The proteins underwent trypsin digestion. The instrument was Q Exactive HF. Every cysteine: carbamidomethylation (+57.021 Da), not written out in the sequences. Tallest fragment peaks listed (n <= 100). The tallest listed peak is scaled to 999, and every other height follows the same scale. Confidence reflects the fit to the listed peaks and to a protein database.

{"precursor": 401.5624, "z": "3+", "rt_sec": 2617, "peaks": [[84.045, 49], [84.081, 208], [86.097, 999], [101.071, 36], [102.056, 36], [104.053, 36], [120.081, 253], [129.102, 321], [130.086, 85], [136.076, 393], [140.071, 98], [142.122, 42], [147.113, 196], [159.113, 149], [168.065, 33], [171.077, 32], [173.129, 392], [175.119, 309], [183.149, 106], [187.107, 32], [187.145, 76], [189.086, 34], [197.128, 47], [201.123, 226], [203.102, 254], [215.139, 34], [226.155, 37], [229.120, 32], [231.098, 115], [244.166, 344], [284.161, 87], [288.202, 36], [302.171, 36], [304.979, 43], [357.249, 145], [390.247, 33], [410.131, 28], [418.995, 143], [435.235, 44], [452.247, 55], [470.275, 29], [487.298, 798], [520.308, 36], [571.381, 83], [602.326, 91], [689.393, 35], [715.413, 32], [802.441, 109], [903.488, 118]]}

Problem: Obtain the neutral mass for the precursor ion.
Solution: The value is 1201.665 Da, the product of (m/z − 1.00728) and 3.

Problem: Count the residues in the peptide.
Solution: Residue count: 11.

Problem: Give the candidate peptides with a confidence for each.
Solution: VSLTSLDPSKR
Estimated confidence: 99%

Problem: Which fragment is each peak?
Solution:
| m/z | ion |
|---|---|
| 175.119 | y1 |
| 390.247 | y3 |
| 487.298 | y4 |
| 602.326 | y5 |
| 715.413 | y6 |
| 802.441 | y7 |
| 903.488 | y8 |
| 452.247 | y8^2 |
| 187.107 | b2 |
| 470.275 | y4-17 |
| 159.113 | a2 |
| 284.161 | SLT-18 internal |
| 302.171 | SLT internal |
| 84.081 | Imm-K-17 |
| 86.097 | Imm-L/I |

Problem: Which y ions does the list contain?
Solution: y1, y3, y4, y5, y6, y7 and y8.